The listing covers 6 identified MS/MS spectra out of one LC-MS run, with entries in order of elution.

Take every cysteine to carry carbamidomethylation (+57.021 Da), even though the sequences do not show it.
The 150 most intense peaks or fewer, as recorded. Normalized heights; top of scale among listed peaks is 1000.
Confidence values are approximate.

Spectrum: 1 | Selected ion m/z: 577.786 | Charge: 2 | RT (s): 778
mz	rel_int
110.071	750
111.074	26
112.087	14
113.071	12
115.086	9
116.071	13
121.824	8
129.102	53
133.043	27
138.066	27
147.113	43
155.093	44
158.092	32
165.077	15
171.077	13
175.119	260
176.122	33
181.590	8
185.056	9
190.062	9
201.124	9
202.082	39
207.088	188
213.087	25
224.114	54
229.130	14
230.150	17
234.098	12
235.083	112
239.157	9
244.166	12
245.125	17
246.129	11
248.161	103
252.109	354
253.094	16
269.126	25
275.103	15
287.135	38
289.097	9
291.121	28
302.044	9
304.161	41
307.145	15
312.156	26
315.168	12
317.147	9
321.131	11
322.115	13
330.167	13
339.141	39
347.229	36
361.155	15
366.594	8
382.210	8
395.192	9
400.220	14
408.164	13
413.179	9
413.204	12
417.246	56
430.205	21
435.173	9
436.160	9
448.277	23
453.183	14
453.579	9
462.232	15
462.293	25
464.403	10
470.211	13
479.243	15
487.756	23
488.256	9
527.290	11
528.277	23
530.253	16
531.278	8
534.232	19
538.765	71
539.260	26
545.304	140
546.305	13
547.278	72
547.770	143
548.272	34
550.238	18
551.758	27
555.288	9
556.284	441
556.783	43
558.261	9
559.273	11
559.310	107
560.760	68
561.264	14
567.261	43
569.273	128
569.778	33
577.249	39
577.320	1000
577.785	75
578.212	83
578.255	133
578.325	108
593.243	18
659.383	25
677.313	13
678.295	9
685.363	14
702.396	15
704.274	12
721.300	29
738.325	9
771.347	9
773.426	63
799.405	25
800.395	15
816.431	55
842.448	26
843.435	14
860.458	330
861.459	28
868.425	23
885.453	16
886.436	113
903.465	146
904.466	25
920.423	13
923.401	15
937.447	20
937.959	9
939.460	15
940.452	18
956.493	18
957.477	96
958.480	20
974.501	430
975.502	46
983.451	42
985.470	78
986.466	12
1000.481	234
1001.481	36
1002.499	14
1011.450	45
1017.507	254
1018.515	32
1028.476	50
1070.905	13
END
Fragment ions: 175.119 y1, 304.161 y2, 417.246 y3, 545.304 y4, 702.396 y5, 816.431 y6, 903.465 y7, 1017.507 y8, 252.109 b2, 339.141 b3, 453.183 b4, 738.325 b6, 158.092 y1-NH3, 287.135 y2-NH3, 400.220 y3-NH3, 527.290 y4-H2O, 528.277 y4-NH3, 685.363 y5-NH3, 799.405 y6-NH3, 885.453 y7-H2O, 886.436 y7-NH3, 1000.481 y8-NH3, 234.098 b2-H2O, 235.083 b2-NH3, 321.131 b3-H2O, 322.115 b3-NH3, 435.173 b4-H2O, 436.160 b4-NH3, 593.243 b5-NH3, 721.300 b6-NH3, 361.155 b6-NH3^2+, 224.114 a2, 569.273 parent-NH3^2+, 577.785 parent^2+, 202.082 internal NS, 110.071 H immonium, 112.087 R-NH3 immonium, 111.074 H immonium 13C, 176.122 y1 13C, 546.305 y4 13C, 569.778 parent-NH3^2+ 13C, 904.466 y7 13C, 1001.481 y8-NH3 13C, 1018.515 y8 13C
First choice: HNSNR[+0.9840]QLER (confidence 95%)
Mods: citrullination on R5
Formula: C45H75N19O17
Monoisotopic mass: 1153.5588 Da

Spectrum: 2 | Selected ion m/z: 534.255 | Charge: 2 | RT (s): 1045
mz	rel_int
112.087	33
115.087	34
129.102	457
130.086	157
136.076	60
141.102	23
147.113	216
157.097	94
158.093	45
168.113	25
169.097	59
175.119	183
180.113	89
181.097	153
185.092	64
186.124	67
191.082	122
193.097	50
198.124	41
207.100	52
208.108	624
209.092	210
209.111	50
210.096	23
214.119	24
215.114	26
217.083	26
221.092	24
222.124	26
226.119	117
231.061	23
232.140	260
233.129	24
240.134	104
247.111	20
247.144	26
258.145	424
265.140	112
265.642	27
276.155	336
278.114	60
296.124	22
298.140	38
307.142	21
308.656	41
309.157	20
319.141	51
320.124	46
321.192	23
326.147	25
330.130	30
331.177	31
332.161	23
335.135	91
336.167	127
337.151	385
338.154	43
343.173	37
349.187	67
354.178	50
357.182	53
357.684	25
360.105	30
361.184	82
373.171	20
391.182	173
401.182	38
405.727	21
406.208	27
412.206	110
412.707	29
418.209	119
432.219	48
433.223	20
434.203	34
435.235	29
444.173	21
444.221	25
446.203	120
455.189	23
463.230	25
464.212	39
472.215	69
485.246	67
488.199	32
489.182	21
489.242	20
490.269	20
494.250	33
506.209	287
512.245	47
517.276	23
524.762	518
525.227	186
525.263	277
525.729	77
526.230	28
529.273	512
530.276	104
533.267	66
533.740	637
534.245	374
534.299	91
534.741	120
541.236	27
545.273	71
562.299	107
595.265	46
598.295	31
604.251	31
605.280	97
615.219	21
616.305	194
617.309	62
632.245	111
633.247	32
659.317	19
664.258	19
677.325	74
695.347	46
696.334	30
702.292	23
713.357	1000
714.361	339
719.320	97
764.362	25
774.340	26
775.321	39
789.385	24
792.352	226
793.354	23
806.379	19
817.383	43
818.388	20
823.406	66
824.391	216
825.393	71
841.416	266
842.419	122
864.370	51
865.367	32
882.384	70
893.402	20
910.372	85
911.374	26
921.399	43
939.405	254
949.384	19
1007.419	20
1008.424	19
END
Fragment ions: 175.119 y1, 232.140 y2, 361.184 y3, 432.219 y4, 529.273 y5, 265.140 y5^2+, 616.305 y6, 308.656 y6^2+, 713.357 y7, 357.182 y7^2+, 841.416 y8, 226.119 b2, 354.178 b3, 158.093 y1-NH3, 215.114 y2-NH3, 343.173 y3-H2O, 512.245 y5-NH3, 598.295 y6-H2O, 695.347 y7-H2O, 696.334 y7-NH3, 823.406 y8-H2O, 824.391 y8-NH3, 412.206 y8-H2O^2+, 208.108 b2-H2O, 209.092 b2-NH3, 336.167 b3-H2O, 337.151 b3-NH3, 434.203 b4-NH3, 817.383 b8-H2O, 198.124 a2, 524.762 parent-H2O^2+, 141.102 internal PA-CO, 157.097 internal PS-CO, 169.097 internal PA, 185.092 internal PS, 298.140 internal PAE, 112.087 R-NH3 immonium, 209.111 b2-H2O 13C, 210.096 b2-NH3 13C, 265.642 y5^2+ 13C, 309.157 y6^2+ 13C, 338.154 b3-NH3 13C, 357.684 y7^2+ 13C, 412.707 y8-H2O^2+ 13C, 433.223 y4 13C, 525.263 parent-H2O^2+ 13C, 530.276 y5 13C, 617.309 y6 13C, 714.361 y7 13C, 818.388 b8-H2O 13C, 825.393 y8-NH3 13C, 842.419 y8 13C
First choice: QPQPSPAEGR isolated at M+1 (confidence 90%)
Mods: none
Formula: C44H71N15O16
Monoisotopic mass: 1065.5203 Da

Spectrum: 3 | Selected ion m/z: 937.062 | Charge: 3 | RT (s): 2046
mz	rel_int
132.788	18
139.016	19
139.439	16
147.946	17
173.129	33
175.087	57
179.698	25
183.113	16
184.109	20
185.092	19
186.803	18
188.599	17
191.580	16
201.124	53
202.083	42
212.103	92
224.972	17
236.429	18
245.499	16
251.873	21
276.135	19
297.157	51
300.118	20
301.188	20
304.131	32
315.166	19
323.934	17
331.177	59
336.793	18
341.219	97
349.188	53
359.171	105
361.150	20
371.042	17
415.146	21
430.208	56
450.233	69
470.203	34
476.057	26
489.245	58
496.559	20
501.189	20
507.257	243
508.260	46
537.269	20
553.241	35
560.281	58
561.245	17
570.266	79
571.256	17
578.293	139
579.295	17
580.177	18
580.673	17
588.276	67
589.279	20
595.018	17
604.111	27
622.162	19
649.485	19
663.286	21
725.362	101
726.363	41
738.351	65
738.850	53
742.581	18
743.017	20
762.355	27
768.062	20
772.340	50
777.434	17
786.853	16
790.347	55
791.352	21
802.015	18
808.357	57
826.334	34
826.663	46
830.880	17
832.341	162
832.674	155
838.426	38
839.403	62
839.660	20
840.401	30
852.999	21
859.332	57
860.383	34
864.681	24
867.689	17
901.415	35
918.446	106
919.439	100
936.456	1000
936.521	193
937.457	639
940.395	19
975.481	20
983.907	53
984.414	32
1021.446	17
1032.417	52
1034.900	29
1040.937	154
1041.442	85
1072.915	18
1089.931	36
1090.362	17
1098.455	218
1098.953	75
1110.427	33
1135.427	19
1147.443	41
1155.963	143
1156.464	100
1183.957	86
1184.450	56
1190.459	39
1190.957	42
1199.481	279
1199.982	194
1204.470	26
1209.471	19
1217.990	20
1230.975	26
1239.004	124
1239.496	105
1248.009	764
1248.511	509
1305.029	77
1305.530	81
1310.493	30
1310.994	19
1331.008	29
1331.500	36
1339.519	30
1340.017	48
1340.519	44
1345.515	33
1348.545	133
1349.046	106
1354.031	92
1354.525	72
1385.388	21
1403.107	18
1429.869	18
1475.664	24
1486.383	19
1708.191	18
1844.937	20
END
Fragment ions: 663.286 y5, 975.481 y7, 738.351 y11^2+, 860.383 y13^2+, 940.395 y14^2+, 983.907 y15^2+, 1040.937 y16^2+, 1098.455 y17^2+, 1155.963 y18^2+, 1199.481 y19^2+, 1248.009 y20^2+, 832.341 y20^3+, 1305.029 y21^2+, 1348.545 y22^2+, 201.124 b2, 315.166 b3, 786.853 y12-H2O^2+, 1032.417 y16-NH3^2+, 1089.931 y17-NH3^2+, 1147.443 y18-NH3^2+, 1190.459 y19-H2O^2+, 1239.004 y20-H2O^2+, 183.113 b2-H2O, 297.157 b3-H2O, 173.129 a2, 184.109 internal NP-CO, 185.092 internal PS, 202.083 internal SN, 212.103 internal NP, 300.118 internal PSD, 415.146 internal PSDD, 738.850 y11^2+ 13C, 832.674 y20^3+ 13C, 984.414 y15^2+ 13C, 1041.442 y16^2+ 13C, 1098.953 y17^2+ 13C, 1156.464 y18^2+ 13C, 1190.957 y19-H2O^2+ 13C, 1199.982 y19^2+ 13C, 1239.496 y20-H2O^2+ 13C, 1248.511 y20^2+ 13C, 1305.530 y21^2+ 13C, 1349.046 y22^2+ 13C
First choice: ISNPSDDNSCEDLEEERREEEEK (confidence 99%)
Mods: only the fixed ones
Formula: C109H173N33O52S
Monoisotopic mass: 2808.1628 Da

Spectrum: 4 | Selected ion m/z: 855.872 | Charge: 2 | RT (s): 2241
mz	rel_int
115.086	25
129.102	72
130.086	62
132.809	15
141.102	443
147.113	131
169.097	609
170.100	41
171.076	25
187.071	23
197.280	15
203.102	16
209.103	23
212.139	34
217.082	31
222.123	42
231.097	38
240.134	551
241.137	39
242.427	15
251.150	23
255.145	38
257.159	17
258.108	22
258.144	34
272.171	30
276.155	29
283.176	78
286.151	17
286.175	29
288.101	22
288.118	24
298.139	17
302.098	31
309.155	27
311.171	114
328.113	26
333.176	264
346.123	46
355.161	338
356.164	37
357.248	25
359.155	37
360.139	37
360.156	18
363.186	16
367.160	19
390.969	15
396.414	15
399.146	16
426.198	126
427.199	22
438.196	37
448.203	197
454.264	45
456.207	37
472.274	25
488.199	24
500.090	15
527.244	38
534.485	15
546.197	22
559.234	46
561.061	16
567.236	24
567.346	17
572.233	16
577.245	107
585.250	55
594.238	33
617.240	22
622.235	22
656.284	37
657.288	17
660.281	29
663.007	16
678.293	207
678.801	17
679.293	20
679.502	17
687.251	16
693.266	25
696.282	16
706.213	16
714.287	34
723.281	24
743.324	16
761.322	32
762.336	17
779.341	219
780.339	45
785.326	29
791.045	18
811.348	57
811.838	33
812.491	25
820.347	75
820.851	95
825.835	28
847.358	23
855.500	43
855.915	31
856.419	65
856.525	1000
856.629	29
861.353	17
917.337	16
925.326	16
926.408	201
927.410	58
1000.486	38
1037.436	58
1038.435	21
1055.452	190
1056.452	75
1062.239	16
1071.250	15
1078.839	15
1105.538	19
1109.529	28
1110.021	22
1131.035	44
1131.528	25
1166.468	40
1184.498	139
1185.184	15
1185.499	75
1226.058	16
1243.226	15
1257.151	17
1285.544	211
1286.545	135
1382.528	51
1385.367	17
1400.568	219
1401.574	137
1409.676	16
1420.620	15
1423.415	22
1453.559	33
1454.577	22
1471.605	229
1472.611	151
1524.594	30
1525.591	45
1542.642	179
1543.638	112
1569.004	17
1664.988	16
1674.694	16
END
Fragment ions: 147.113 y1, 276.155 y2, 333.176 y3, 448.203 y4, 577.245 y5, 678.293 y6, 779.341 y7, 926.408 y8, 1055.452 y9, 1184.498 y10, 1285.544 y11, 1400.568 y12, 1471.605 y13, 1542.642 y14, 820.347 y15^2+, 169.097 b2, 240.134 b3, 311.171 b4, 426.198 b5, 527.244 b6, 656.284 b7, 785.326 b8, 129.102 y1-H2O, 130.086 y1-NH3, 258.144 y2-H2O, 559.234 y5-H2O, 660.281 y6-H2O, 1037.436 y9-H2O, 811.348 y15-H2O^2+, 811.838 y15-NH3^2+, 222.123 b3-H2O, 141.102 a2, 212.139 a3, 283.176 a4, 847.358 parent-NH3^2+, 187.071 internal AD, 203.102 internal TT, 217.082 internal DT, 231.097 internal TE, 258.108 internal AAD, 288.118 internal ADT, 302.098 internal EDG, 328.113 internal DTE-H2O, 346.123 internal DTE, 355.161 internal PAAD, 359.155 internal AADT, 360.139 internal TEE, 456.207 internal PAADT, 585.250 internal PAADTE, 170.100 b2 13C, 241.137 b3 13C, 356.164 internal PAAD 13C, 360.156 internal AADT 13C, 427.199 b5 13C, 657.288 b7 13C, 679.293 y6 13C, 780.339 y7 13C, 820.851 y15^2+ 13C, 927.410 y8 13C, 1038.435 y9-H2O 13C, 1056.452 y9 13C, 1185.499 y10 13C, 1286.545 y11 13C, 1401.574 y12 13C, 1472.611 y13 13C, 1543.638 y14 13C
First choice: APAADTEEFTTEDGEK (confidence 99%)
Mods: none
Formula: C71H107N17O32
Monoisotopic mass: 1709.7268 Da

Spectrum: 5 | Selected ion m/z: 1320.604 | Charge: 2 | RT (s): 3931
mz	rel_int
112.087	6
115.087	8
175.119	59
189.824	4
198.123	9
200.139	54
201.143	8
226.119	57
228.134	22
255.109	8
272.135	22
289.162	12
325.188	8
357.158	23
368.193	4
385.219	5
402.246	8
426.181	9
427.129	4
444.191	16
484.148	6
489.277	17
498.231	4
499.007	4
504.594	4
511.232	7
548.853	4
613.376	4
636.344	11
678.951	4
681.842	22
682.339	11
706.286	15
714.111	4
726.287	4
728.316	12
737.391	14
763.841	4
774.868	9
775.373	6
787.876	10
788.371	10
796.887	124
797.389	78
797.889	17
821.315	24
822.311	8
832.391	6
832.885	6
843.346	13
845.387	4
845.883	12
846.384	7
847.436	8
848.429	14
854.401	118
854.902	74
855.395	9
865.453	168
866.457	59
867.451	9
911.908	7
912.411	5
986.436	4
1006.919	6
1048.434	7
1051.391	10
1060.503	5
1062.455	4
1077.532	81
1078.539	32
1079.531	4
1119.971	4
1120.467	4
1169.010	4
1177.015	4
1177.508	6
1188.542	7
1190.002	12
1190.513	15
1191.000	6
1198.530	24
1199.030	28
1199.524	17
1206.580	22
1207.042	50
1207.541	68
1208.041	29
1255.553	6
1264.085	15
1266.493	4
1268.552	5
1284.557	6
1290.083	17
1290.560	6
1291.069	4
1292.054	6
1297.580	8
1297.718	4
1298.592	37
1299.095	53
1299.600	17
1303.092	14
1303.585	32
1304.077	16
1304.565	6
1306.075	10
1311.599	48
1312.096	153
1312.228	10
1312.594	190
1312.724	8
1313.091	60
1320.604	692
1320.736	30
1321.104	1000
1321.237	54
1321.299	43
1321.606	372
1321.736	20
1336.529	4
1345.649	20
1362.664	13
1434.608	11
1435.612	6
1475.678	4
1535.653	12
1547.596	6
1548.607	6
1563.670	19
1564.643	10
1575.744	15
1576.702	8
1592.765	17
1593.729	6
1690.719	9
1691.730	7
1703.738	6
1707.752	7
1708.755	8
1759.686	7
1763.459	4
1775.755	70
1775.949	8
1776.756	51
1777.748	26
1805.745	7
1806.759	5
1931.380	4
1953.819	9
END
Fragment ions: 175.119 y1, 289.162 y2, 402.246 y3, 489.277 y4, 636.344 y5, 737.391 y6, 865.453 y7, 1077.532 y9, 1206.580 y10, 1362.664 y11, 681.842 y11^2+, 1592.765 y13, 796.887 y13^2+, 854.401 y14^2+, 911.908 y15^2+, 1207.042 y20^2+, 228.134 b2, 325.188 b3, 1048.434 b9, 1563.670 b13, 1775.755 b15, 272.135 y2-NH3, 385.219 y3-NH3, 847.436 y7-H2O, 848.429 y7-NH3, 1060.503 y9-NH3, 1345.649 y11-NH3, 1575.744 y13-NH3, 787.876 y13-H2O^2+, 845.387 y14-H2O^2+, 845.883 y14-NH3^2+, 1198.530 y20-NH3^2+, 200.139 a2, 1311.599 parent-H2O^2+, 1312.096 parent-NH3^2+, 1320.604 parent^2+, 198.123 internal PQ-CO, 226.119 internal PQ, 357.158 internal PQM, 444.191 internal PQMS, 498.231 internal REPD, 706.286 internal PQMSFD, 112.087 R-NH3 immonium, 201.143 a2 13C, 682.339 y11^2+ 13C, 788.371 y13-H2O^2+ 13C, 797.389 y13^2+ 13C, 797.889 y13^2+ 13C2, 846.384 y14-NH3^2+ 13C, 854.902 y14^2+ 13C, 866.457 y7 13C, 912.411 y15^2+ 13C, 1078.539 y9 13C, 1199.030 y20-NH3^2+ 13C, 1199.524 y20-NH3^2+ 13C2, 1207.541 y20^2+ 13C, 1208.041 y20^2+ 13C2, 1312.594 parent-NH3^2+ 13C, 1313.091 parent-NH3^2+ 13C2, 1321.104 parent^2+ 13C, 1321.606 parent^2+ 13C2, 1776.756 b15 13C, 1777.748 b15 13C2
First choice: NIPQMSFDDTEREPDQTFSLNR (confidence 99%)
Mods: none
Formula: C111H170N32O41S
Monoisotopic mass: 2639.1922 Da

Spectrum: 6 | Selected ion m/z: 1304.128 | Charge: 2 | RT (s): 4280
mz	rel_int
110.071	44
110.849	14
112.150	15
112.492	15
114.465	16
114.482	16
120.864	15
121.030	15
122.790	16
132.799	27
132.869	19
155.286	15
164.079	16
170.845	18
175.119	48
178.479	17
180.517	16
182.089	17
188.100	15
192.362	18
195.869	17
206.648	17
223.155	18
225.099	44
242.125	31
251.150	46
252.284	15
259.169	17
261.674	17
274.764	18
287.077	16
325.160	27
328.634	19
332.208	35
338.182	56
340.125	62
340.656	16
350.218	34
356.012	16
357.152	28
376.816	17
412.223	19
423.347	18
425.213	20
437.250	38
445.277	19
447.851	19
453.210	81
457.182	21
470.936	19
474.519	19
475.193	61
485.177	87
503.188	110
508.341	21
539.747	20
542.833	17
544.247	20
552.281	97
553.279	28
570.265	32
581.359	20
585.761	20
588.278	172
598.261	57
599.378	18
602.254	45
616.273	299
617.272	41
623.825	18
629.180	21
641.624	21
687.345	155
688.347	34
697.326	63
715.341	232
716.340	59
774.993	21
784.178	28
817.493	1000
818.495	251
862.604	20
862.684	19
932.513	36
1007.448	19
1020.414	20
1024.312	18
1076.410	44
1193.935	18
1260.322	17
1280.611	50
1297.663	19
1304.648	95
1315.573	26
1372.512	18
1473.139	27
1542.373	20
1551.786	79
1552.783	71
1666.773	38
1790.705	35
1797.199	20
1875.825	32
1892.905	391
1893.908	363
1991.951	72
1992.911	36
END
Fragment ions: 175.119 y1, 817.493 y7, 932.513 y8, 1551.786 y14, 1892.905 y17, 503.188 b4, 616.273 b5, 715.341 b6, 485.177 b4-H2O, 598.261 b5-H2O, 697.326 b6-H2O, 475.193 a4, 588.278 a5, 687.345 a6, 223.155 internal HL-CO, 225.099 internal SH, 251.150 internal HL, 338.182 internal SHL, 340.125 internal N[+0.9840]SH, 350.218 internal HLV, 437.250 internal SHLV, 453.210 internal N[+0.9840]SHL, 110.071 H immonium, 617.272 b5 13C, 688.347 a6 13C, 716.340 b6 13C, 818.495 y7 13C, 1552.783 y14 13C, 1893.908 y17 13C
First choice: YN[+0.9840]SHLVPEDGTLTCSDPGIYVLR (confidence 90%)
Mods: deamidation on N2
Formula: C114H175N29O39S
Monoisotopic mass: 2606.2323 Da

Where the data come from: Species: Homo sapiens. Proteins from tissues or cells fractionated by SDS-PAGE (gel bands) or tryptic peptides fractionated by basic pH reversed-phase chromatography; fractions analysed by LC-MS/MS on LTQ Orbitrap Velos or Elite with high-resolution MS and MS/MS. Experimental condition: clinical group: histologically normal; time: adult; material: retina; extract: basic reversed-phase peptide fractionation; method: basic reversed-phase fractionation, LTQ Orbitrap Elite; fraction: 09. enzyme=trypsin. Fragmentation used: HCD.